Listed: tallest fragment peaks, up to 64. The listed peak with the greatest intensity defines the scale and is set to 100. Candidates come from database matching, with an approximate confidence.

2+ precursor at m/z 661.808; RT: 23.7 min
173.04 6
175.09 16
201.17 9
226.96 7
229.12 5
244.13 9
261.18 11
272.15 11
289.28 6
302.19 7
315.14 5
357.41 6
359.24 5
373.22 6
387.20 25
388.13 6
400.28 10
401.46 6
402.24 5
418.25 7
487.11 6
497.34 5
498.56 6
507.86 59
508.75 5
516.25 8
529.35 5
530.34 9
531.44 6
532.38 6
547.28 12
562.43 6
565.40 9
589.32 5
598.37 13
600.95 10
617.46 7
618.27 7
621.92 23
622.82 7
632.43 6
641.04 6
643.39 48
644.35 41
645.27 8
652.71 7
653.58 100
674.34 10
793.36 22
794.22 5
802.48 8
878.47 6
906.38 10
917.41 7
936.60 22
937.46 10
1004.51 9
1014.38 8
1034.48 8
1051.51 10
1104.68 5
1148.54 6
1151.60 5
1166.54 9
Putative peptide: RDDYGGELQNR, probability 99%
Modified residues: none
Monoisotopic mass: 1321.6011 Da
Share of listed intensity explained: 27%
Peak annotations: y_1 175.09 | a_2 244.13 | b_2 272.15 | y_2 289.28 | a_3 359.24 | b_3 387.20 | b_3 13C 388.13 | y_3-NH3 400.28 | y_4 530.34 | b_5-H2O 589.32 | b_7 793.36 | b_7 13C 794.22 | a_8 878.47 | b_8 906.38 | y_8 936.60 | y_8 13C 937.46 | b_9 1034.48 | y_9 1051.51 | y_10 1166.54

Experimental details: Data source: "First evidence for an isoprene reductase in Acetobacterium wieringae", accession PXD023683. Conditions of this sample: organism: enrichment culture (Acetobacterium wieringae and Comamonas sp.); material: cells; medium: H2/bicarbonate minimal medium; treatment: no isoprene; time: 10 days. The protease used was trypsin. Spectra were acquired by HCD fragmentation; the instrument was Orbitrap Fusion Lumos. Fragments were measured at unit resolution, so match them within 0.5 m/z.